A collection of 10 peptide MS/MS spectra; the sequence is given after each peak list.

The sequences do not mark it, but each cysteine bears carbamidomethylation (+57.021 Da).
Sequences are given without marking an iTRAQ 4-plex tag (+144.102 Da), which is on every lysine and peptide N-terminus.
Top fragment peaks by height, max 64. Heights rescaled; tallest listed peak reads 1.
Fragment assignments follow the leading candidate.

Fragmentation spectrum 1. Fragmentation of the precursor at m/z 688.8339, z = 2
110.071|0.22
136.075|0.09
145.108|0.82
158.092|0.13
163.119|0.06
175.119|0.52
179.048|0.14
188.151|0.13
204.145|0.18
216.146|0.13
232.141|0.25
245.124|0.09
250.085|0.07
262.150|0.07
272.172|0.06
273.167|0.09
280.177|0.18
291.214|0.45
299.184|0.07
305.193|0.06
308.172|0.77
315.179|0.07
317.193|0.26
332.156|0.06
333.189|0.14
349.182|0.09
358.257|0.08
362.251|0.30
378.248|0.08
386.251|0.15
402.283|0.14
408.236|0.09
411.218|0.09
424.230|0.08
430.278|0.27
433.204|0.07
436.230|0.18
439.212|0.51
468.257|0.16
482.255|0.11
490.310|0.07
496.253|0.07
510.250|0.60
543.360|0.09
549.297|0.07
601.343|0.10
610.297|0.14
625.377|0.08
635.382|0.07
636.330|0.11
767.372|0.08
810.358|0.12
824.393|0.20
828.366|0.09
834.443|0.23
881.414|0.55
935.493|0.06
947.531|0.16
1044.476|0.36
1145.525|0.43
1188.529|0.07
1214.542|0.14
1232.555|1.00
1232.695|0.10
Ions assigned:
* 175.119 = y1
* 262.150 = y2
* 349.182 = y3
* 549.297 = y5
* 636.330 = y6
* 767.372 = y7
* 824.393 = y8
* 881.414 = y9
* 1044.476 = y10
* 1145.525 = y11
* 232.141 = b1
* 333.189 = b2
* 496.253 = b3
* 610.297 = b5
* 828.366 = b7
* 158.092 = y1-17
* 245.124 = y2-17
* 332.156 = y3-17
* 433.204 = y4-17
* 315.179 = b2-18
* 810.358 = b7-18
* 204.145 = a1
* 305.193 = a2
* 468.257 = a3
* 136.075 = imm(Y)
* 145.108 = whole tag
Best candidate: STYGGMSVTSSR
Confidence: firm, 99%
PTMs: only the fixed ones
Share of listed intensity explained: 40%
Bonds covered: 10 of 11
Protein match: Keratin, type I cytoskeletal 14 (Krt14, Q61781)

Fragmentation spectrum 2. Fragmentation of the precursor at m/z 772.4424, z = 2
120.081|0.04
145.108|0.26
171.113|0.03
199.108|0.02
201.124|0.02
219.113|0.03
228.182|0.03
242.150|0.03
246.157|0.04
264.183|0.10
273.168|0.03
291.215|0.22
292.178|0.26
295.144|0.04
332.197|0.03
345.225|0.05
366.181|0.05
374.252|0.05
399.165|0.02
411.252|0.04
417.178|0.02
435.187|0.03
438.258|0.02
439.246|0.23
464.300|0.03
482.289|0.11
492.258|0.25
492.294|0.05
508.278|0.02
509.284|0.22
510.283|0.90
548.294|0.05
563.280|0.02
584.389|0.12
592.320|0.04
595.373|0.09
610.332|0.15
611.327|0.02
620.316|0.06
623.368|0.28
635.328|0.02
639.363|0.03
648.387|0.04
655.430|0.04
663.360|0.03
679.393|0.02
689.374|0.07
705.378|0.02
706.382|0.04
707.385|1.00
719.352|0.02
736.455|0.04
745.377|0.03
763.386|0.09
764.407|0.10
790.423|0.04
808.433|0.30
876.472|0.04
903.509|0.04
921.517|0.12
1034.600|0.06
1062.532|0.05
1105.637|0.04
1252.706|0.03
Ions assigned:
* 291.215 = y1
* 509.284 = y2
* 610.332 = y3
* 707.385 = y4
* 808.433 = y5
* 921.517 = y6
* 1034.600 = y7
* 1105.637 = y8
* 1252.706 = y9
* 292.178 = b1
* 439.246 = b2
* 510.283 = b3
* 623.368 = b4
* 736.455 = b5
* 492.258 = y2-17
* 592.320 = y3-18
* 689.374 = y4-18
* 790.423 = y5-18
* 903.509 = y6-18
* 264.183 = a1
* 411.252 = a2
* 482.289 = a3
* 595.373 = a4
* 171.113 = internal TP-28
* 199.108 = internal TP
* 219.113 = internal FA
* 332.197 = internal FAL
* 399.165 = internal PTW(diox)-18
* 417.178 = internal PTW(diox)
* 120.081 = imm(F)
* 145.108 = whole tag
Best candidate: FFALLTPTW(diox)K
Confidence: good, 90%
PTMs: dioxidation on W9
Share of listed intensity explained: 79%
Bonds covered: 9 of 9
Protein match: Acrosin-binding protein (Acrbp, Q3V140)

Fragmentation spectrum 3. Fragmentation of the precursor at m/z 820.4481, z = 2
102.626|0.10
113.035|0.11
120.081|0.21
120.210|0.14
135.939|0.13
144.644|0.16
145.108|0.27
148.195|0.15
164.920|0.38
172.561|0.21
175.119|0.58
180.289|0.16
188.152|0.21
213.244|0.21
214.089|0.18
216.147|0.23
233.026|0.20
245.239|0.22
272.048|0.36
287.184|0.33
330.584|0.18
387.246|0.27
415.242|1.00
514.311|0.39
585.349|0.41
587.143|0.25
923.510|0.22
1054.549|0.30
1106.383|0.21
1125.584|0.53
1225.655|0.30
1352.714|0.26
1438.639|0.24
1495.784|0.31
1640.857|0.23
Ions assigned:
* 175.119 = y1
* 923.510 = y8
* 1054.549 = y9
* 1125.584 = y10
* 1352.714 = y12
* 216.147 = b1
* 287.184 = b2
* 415.242 = b3
* 514.311 = b4
* 585.349 = b5
* 188.152 = a1
* 387.246 = a3
* 120.081 = imm(F)
* 145.108 = whole tag
Best candidate: AAQVAMIANFVGFR picked at isotope +1
Confidence: firm, 99%
PTMs: only the fixed ones
Share of listed intensity explained: 54%
Bonds covered: 7 of 13
Protein match: Angiotensinogen (Agt, P11859)

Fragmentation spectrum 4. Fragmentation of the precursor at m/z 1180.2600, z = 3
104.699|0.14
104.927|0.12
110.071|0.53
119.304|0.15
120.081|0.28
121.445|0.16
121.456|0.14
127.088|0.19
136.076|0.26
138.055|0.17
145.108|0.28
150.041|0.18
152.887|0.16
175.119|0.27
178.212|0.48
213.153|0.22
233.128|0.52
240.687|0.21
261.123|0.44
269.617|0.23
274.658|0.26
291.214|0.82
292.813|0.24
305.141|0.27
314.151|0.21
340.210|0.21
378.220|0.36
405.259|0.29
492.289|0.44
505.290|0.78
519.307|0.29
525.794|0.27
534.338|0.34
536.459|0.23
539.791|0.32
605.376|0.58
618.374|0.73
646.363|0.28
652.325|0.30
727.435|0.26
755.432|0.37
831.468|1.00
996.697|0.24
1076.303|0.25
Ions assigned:
* 291.214 = y1
* 405.259 = y2
* 492.289 = y3
* 605.376 = y4
* 831.468 = y6
* 505.290 = b3
* 618.374 = b4
* 755.432 = b5
* 378.220 = b5^2
* 539.791 = b7^2
* 727.435 = a5
* 233.128 = internal PY-28
* 261.123 = internal PY
* 110.071 = imm(H)
* 120.081 = imm(F)
* 136.076 = imm(Y)
* 145.108 = whole tag
Best candidate: FNVLHWHIVDDQSFPYQSTTFPELSNK picked at isotope +1
Confidence: good, 85%
PTMs: only the fixed ones
Share of listed intensity explained: 57%
Bonds covered: 9 of 26
Protein match: Beta-hexosaminidase subunit beta (Hexb, P20060)

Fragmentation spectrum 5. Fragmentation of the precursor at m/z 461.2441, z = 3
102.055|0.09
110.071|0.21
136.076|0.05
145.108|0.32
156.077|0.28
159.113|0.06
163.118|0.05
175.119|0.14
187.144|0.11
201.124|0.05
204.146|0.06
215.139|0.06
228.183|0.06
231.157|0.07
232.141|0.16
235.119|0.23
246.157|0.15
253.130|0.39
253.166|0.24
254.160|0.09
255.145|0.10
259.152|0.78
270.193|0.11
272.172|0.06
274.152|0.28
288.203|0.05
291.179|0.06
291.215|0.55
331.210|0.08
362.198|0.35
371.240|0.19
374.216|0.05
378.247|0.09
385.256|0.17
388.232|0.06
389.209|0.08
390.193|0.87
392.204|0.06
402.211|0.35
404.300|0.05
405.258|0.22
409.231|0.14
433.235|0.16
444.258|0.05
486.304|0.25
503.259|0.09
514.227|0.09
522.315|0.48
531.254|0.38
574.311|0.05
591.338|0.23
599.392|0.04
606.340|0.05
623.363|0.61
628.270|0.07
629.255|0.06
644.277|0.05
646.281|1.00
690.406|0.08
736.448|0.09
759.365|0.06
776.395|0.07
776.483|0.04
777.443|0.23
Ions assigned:
* 156.077 = y1
* 253.130 = y2
* 409.231 = y3
* 522.315 = y4
* 623.363 = y5
* 736.448 = y6
* 274.152 = b1
* 402.211 = b2
* 531.254 = b3
* 646.281 = b4
* 759.365 = b5
* 235.119 = y2-18
* 392.204 = y3-17
* 606.340 = y5-17
* 514.227 = b3-17
* 628.270 = b4-18
* 629.255 = b4-17
* 246.157 = a1
* 374.216 = a2
* 503.259 = a3
* 187.144 = internal LT-28
* 215.139 = internal LT
* 254.160 = internal RP
* 270.193 = internal LR
* 371.240 = internal TLR
* 102.055 = imm(E)
* 110.071 = imm(H)
* 145.108 = whole tag
Best candidate: EQEDLTLRPH
Confidence: firm, 99%
PTMs: only the fixed ones
Share of listed intensity explained: 52%
Bonds covered: 9 of 9

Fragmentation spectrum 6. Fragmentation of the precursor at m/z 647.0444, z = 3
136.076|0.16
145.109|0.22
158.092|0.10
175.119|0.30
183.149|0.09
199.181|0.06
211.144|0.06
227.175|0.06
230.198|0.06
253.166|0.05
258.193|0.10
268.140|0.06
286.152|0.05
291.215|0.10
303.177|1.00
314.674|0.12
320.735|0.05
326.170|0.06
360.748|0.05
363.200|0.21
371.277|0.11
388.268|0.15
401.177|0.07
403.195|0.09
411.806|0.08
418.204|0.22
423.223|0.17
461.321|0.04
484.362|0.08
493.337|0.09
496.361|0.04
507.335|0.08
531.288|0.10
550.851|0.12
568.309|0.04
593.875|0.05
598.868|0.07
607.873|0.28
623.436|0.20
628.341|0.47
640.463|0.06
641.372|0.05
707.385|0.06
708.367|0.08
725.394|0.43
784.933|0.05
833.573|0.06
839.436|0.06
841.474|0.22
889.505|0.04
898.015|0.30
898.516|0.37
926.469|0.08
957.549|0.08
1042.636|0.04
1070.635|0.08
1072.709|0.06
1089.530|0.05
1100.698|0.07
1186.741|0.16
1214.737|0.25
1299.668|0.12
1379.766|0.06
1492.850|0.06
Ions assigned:
* 175.119 = y1
* 303.177 = y3
* 418.204 = y4
* 531.288 = y5
* 628.341 = y6
* 314.674 = y6^2
* 725.394 = y7
* 363.200 = y7^2
* 839.436 = y8
* 926.469 = y9
* 1089.530 = y10
* 1299.668 = y12
* 784.933 = y14^2
* 841.474 = y15^2
* 258.193 = b1
* 371.277 = b2
* 484.362 = b3
* 640.463 = b4
* 320.735 = b4^2
* 507.335 = b7^2
* 1100.698 = b8
* 550.851 = b8^2
* 1214.737 = b9
* 607.873 = b9^2
* 158.092 = y1-17
* 286.152 = y3-17
* 401.177 = y4-17
* 708.367 = y7-17
* 623.436 = b4-17
* 360.748 = b5-17^2
* 833.573 = b6-17
* 598.868 = b9-18^2
* 230.198 = a1
* 1186.741 = a9
* 641.372 = parent-17^3
* 183.149 = internal PL-28
* 199.181 = internal LI-28
* 211.144 = internal PL
* 227.175 = internal LI
* 326.170 = internal PLN(deam)
* 423.223 = internal PPLN(deam)
* 136.076 = imm(Y)
* 145.109 = whole tag
Best candidate: ILIRPLYSNPPLN(deam)GAR
Confidence: firm, 99%
PTMs: deamidation on N13
Share of listed intensity explained: 77%
Bonds covered: 13 of 15
Protein match: Aspartate aminotransferase, mitochondrial (Got2, P05202)

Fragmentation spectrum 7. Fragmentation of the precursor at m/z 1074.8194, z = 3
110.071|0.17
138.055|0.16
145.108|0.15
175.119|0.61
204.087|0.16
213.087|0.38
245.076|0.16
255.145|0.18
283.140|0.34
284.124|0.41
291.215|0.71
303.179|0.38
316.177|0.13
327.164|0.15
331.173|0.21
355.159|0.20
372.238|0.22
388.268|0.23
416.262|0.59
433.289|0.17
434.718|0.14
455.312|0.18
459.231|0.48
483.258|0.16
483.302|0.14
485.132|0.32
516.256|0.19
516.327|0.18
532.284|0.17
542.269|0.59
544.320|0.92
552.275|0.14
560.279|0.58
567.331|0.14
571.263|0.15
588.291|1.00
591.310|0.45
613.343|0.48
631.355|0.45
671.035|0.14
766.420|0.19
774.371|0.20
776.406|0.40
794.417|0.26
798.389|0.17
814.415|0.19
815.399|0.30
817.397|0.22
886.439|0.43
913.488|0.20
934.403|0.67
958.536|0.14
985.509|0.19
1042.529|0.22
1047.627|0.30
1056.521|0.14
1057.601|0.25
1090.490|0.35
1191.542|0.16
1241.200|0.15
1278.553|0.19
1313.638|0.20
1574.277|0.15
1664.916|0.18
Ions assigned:
* 175.119 = y1
* 588.291 = y6
* 774.371 = y7
* 934.403 = y8
* 1090.490 = y10
* 1191.542 = y11
* 331.173 = b2
* 459.231 = b3
* 560.279 = b4
* 815.399 = b7
* 886.439 = b8
* 985.509 = b9
* 1042.529 = b10
* 571.263 = y6-17
* 542.269 = b4-18
* 1313.638 = b13-18
* 303.179 = a2
* 532.284 = a4
* 283.140 = internal PGGA
* 284.124 = internal PDA
* 327.164 = internal QTP
* 355.159 = internal PDAA
* 483.258 = internal PGTAVG
* 145.108 = whole tag
Best candidate: GEQTPGTAVGMASPDAAEESTGVCWPGGAMR picked at isotope +1
Confidence: good, 90%
PTMs: only the fixed ones
Share of listed intensity explained: 45%
Bonds covered: 13 of 30
Protein match: Protein FAM170B (Fam170b, E9PXT9)

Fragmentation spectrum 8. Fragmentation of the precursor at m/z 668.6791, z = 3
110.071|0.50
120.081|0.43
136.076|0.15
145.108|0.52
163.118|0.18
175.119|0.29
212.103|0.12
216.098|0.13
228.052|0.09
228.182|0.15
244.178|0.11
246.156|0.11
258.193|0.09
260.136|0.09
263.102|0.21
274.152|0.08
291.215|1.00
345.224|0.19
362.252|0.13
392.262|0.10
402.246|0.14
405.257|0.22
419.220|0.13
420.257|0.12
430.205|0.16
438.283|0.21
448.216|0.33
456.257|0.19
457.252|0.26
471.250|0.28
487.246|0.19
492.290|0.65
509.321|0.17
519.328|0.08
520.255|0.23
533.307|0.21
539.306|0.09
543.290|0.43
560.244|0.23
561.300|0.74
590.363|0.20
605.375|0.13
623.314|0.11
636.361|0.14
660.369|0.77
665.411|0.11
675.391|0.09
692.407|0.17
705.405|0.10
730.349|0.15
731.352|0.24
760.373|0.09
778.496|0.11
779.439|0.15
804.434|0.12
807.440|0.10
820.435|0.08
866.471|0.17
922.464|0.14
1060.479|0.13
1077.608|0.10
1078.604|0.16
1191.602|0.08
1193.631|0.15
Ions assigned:
* 291.215 = y1
* 405.257 = y2
* 492.290 = y3
* 605.375 = y4
* 692.407 = y5
* 779.439 = y6
* 866.471 = y7
* 274.152 = b1
* 448.216 = b3
* 561.300 = b4
* 660.369 = b5
* 807.440 = b6
* 922.464 = b7
* 430.205 = b3-18
* 543.290 = b4-18
* 246.156 = a1
* 533.307 = a4
* 216.098 = internal SQ
* 263.102 = internal FD
* 120.081 = imm(F)
* 145.108 = whole tag
Best candidate: ESSLVFDSQSSSISNK picked at isotope +1
Confidence: firm, 99%
PTMs: only the fixed ones
Share of listed intensity explained: 51%
Bonds covered: 13 of 15
Protein match: Aminopeptidase N (Anpep, P97449)

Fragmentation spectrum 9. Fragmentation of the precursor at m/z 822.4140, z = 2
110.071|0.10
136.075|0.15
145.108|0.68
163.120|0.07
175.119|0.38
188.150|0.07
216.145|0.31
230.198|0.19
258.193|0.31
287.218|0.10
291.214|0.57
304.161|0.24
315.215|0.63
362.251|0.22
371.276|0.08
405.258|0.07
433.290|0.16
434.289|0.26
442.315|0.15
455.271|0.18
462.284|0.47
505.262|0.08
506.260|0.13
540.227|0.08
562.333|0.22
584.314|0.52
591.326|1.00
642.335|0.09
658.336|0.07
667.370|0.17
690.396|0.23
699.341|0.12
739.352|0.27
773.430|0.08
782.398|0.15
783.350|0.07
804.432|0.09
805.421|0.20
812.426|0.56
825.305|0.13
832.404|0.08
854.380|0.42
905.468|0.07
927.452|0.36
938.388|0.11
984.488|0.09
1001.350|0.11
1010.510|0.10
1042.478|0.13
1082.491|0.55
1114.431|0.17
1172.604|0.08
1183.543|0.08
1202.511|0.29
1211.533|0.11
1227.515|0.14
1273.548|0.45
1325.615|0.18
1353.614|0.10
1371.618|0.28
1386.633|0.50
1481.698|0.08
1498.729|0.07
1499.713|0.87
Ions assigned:
* 291.214 = y1
* 362.251 = y2
* 433.290 = y3
* 562.333 = y4
* 699.341 = y5
* 812.426 = y6
* 927.452 = y7
* 1042.478 = y8
* 1202.511 = y9
* 1273.548 = y10
* 1386.633 = y11
* 258.193 = b1
* 371.276 = b2
* 442.315 = b3
* 832.404 = b6
* 1082.491 = b8
* 1211.533 = b9
* 1353.614 = b11
* 230.198 = a1
* 1183.543 = a9
* 1325.615 = a11
* 145.108 = whole tag
Best candidate: ILACDDLDEAAK with a sodium ion in place of a proton (+21.982 Da) (unlocalised)
Confidence: good, 90%
Protein match: Succinate--CoA ligase [ADP-forming] subunit beta, mitochondrial (Sucla2, Q9Z2I9)

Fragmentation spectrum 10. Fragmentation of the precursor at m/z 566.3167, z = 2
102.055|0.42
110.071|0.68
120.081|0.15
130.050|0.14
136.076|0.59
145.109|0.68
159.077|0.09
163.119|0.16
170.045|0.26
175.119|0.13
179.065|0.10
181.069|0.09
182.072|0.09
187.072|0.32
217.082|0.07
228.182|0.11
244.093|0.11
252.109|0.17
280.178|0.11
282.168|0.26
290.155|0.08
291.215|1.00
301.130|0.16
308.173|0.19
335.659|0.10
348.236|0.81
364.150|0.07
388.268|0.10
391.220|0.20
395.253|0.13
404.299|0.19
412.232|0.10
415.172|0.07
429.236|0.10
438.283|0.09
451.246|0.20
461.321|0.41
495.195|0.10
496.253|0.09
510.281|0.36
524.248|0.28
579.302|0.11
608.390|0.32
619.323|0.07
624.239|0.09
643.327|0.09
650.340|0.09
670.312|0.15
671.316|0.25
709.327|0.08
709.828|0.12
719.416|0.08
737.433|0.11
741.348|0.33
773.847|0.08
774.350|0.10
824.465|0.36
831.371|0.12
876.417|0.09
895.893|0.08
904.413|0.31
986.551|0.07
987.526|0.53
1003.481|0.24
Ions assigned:
* 291.215 = y1
* 348.236 = y2
* 461.321 = y3
* 608.390 = y4
* 737.433 = y5
* 824.465 = y6
* 308.173 = b1
* 524.248 = b3
* 671.316 = b4
* 719.416 = y5-18
* 280.178 = a1
* 496.253 = a3
* 364.150 = internal SEF
* 102.055 = imm(E)
* 120.081 = imm(F)
* 136.076 = imm(Y)
* 145.109 = whole tag
Best candidate: YSEFLGK
Confidence: firm, 99%
PTMs: only the fixed ones
Share of listed intensity explained: 44%
Bonds covered: 6 of 6

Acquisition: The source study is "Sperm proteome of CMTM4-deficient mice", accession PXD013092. This one is from Mus musculus. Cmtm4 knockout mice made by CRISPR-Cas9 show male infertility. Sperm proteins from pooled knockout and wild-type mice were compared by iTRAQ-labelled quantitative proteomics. Conditions of this sample: material: sperm; itraq mix: Cmtm4 knockout and wild type. Proteins were cut into peptides with trypsin. Instrument: Q Exactive.